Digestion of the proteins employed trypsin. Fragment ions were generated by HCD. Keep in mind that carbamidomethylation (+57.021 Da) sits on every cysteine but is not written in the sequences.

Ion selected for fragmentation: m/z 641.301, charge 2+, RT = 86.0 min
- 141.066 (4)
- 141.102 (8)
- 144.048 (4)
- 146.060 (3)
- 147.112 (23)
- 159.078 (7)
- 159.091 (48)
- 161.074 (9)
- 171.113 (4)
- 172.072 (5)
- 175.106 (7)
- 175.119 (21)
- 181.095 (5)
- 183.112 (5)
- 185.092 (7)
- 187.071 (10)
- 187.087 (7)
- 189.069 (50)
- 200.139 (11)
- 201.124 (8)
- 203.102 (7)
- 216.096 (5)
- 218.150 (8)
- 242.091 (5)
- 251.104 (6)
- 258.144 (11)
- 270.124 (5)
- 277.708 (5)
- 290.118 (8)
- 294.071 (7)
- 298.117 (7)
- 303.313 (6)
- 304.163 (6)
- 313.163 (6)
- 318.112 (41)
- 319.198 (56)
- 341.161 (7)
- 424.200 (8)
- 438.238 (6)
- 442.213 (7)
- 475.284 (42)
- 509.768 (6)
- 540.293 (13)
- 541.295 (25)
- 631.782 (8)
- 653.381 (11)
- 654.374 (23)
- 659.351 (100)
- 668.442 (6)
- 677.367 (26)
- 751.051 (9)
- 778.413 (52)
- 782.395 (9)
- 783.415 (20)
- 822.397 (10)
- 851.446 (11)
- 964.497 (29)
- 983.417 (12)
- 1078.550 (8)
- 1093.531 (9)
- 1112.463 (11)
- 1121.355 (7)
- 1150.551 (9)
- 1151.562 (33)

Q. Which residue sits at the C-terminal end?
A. Lysine (K).

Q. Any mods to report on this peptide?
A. Yes. Reportable: oxidation on W6.

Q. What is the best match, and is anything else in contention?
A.
1. MGEWTW(ox)GVTAK (prob. 90%)

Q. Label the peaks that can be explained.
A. 147.112 y1; 218.150 y2; 319.198 y3; 475.284 y5; 677.367 y6; 778.413 y7; 964.497 y8; 1093.531 y9; 1150.551 y10; 189.069 b2; 318.112 b3; 200.139 y2-18; 201.124 y2-17; 659.351 y6-18; 161.074 a2; 290.118 a3; 159.078 int(GE-28); 187.071 int(GE); 258.144 int(GVT); 159.091 W immonium